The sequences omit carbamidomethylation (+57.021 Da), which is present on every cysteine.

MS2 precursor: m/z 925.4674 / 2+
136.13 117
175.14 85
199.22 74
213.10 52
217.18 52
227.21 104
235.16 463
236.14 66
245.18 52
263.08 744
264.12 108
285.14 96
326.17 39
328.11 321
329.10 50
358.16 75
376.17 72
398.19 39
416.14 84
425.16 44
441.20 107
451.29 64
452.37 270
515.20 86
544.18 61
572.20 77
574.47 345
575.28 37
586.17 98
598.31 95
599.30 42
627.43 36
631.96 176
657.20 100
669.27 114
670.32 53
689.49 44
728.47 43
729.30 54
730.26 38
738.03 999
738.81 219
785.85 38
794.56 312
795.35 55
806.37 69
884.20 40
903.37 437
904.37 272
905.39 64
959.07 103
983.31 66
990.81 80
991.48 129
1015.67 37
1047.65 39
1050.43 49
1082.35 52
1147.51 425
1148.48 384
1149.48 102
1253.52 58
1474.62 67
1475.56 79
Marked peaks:
* 175.14 = y1
* 451.29 = y3
* 598.31 = y4
* 669.27 = y5
* 806.37 = y6
* 903.37 = y7
* 452.37 = y7²⁺
* 1050.43 = y8
* 1147.51 = y9
* 574.47 = y9²⁺
* 631.96 = y10²⁺
* 689.49 = y11²⁺
* 1474.62 = y12
* 738.03 = y12²⁺
* 794.56 = y13²⁺
* 263.08 = b2
* 376.17 = b3
* 245.18 = b2-H2O
* 358.16 = b3-H2O
* 235.16 = a2
* 136.13 = immonium Y
* 599.30 = y4 isotope
* 670.32 = y5 isotope
* 904.37 = y7 isotope
* 1148.48 = y9 isotope
Likeliest peptide: VYLPDDPFPHAFYLR
How sure: high
Not ruled out: -
Modifications: none | Chemical formula: C91H124N20O22 | Bond coverage: 12 of 14 | Source protein: Integrator complex subunit 9 (IntS9, Q95TS5) | Location: 354-368

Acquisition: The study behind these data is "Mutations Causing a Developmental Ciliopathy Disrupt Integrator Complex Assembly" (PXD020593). The study covers Drosophila melanogaster and Homo sapiens. Peptides were generated by digestion with trypsin. The instrument was Orbitrap Fusion. Low-resolution MS/MS; allow 0.5 m/z on fragment masses.